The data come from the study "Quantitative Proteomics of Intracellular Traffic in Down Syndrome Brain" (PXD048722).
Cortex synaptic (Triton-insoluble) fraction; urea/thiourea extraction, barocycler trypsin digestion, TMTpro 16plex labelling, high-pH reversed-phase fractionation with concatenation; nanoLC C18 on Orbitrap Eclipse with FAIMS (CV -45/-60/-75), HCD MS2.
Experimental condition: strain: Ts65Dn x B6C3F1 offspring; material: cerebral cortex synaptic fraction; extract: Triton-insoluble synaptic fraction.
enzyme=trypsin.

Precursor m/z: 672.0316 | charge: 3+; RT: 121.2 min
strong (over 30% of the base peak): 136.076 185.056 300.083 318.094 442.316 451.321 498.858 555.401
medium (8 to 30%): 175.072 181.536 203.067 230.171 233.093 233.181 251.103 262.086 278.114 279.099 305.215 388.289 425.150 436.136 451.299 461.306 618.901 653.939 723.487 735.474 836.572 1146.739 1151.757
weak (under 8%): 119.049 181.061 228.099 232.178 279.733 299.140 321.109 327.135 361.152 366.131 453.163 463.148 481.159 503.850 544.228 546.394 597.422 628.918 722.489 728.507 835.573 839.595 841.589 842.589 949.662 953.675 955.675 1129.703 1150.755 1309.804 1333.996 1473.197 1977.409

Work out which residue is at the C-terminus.
Lysine, symbol K.

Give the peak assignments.
y1 +K[+304.2071] = 451.32, y2 2+ +K[+304.2071] = 442.32, y3 2+ +L = 498.86, y4 2+ +L = 555.40, y5 2+ +M[+15.9949] = 628.92, b2 +DS = 203.07, b3 +D = 318.09, b4 +Y = 481.16, b2-H2O = 185.06, b3-H2O = 300.08, b4-H2O = 463.15, a2 = 175.07, a4 = 453.16, internal DY-CO = 251.10, internal NM[+15.9949] = 262.09, internal YN = 278.11, internal DY = 279.10, internal YY-CO = 299.14, internal YY = 327.14, internal SDY = 366.13, internal YNM[+15.9949] = 425.15, internal LK[+304.2071] = 546.39, imm(Y) = 136.08, intact tag = 305.22

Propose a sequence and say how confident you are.
* DSDYYNM[+15.9949]LLK[+304.2071]K[+304.2071] [very strong]

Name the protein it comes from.
AP-2 complex subunit beta (Ap2b1, Q9DBG3), residues 273 to 283.

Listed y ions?
y1, y2, y3, y4 and y5.